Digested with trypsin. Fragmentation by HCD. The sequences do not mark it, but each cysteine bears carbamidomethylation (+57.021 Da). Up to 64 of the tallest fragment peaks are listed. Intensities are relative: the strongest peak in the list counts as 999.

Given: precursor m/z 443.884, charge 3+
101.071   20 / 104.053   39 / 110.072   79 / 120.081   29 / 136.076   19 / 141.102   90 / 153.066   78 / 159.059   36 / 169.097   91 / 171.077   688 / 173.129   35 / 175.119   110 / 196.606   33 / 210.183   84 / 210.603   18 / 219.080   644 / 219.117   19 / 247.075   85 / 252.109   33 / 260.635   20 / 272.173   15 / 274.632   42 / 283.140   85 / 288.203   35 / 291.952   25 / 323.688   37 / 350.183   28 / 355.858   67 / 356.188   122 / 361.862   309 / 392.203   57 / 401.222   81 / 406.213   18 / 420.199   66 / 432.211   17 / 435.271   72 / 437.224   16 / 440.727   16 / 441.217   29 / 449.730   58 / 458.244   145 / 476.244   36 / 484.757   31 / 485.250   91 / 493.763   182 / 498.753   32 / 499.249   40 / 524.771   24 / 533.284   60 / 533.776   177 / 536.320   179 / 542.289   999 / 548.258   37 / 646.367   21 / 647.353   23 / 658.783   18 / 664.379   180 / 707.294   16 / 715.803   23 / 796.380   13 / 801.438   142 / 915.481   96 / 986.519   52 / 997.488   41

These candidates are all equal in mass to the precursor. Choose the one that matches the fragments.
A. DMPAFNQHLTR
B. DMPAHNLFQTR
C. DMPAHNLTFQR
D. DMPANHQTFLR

Answer: D (DMPANHQTFLR). How many b and y ions match? 7 for A, 8 for B, 8 for C and 13 for D.

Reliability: near certain, 99%
Fragment ions:
101.071,Q immonium
104.053,M immonium
110.072,H immonium
120.081,F immonium
141.102,int. PA-CO
169.097,int. PA
175.119,y1
219.080,a2
247.075,b2
252.109,int. NH
283.140,int. PAN
288.203,y2
323.688,y5-H2O²⁺
361.862,y9³⁺
401.222,y6²⁺
420.199,int. PANH
435.271,y3
449.730,y7-NH3²⁺
458.244,y7²⁺
484.757,y8-H2O²⁺
485.250,y8-NH3²⁺
493.763,y8²⁺
533.284,y9-H2O²⁺
533.776,y9-NH3²⁺
536.320,y4
542.289,y9²⁺
548.258,int. PANHQ
646.367,y5-H2O
647.353,y5-NH3
664.379,y5
801.438,y6
915.481,y7
986.519,y8